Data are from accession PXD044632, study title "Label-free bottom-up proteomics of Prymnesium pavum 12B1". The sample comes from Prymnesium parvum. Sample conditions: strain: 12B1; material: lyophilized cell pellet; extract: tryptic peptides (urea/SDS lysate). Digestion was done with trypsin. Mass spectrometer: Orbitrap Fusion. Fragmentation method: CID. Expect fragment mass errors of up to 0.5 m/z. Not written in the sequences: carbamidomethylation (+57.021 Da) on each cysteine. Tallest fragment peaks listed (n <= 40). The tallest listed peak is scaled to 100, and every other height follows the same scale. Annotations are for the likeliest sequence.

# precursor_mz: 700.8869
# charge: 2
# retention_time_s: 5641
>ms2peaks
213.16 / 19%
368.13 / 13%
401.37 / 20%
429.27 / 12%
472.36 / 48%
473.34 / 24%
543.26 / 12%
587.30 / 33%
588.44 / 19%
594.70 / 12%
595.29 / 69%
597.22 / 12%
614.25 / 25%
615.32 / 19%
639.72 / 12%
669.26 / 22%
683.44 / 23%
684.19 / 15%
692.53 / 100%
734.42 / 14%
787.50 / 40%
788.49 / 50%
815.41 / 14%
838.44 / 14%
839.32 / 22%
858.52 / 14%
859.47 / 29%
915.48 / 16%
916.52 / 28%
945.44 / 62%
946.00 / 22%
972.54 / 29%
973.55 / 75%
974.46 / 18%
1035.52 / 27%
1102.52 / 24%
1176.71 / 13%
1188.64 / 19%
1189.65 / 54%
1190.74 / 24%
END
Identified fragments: b2 213.16, y3 401.37, b4 429.27, y4 472.36, b6 543.26, y5 587.30, y12^2+ 595.29, b7 614.25, y6-NH3 or b8-H2O 683.44, y7 787.50, y8 858.52, y9 915.48, y10 972.54, y12 1188.64
Candidate: VLSEGGASLDALLR
Probability correct: 0.99
Runners-up: none
Mods: none; Monoisotopic mass: 1399.7671 Da; Precursor mass error: -5.6 ppm; Intensity explained: 34%; Backbone bonds with an ion: 8 of 13; From protein: Chorismate synthase (AB1Y20_021024, A0AB34JKC2); Protein positions: 225-238; Species: Prymnesium parvum; Order not fixed by the main ion series: V1-L2, S3-E4, S8-L9, L12-R14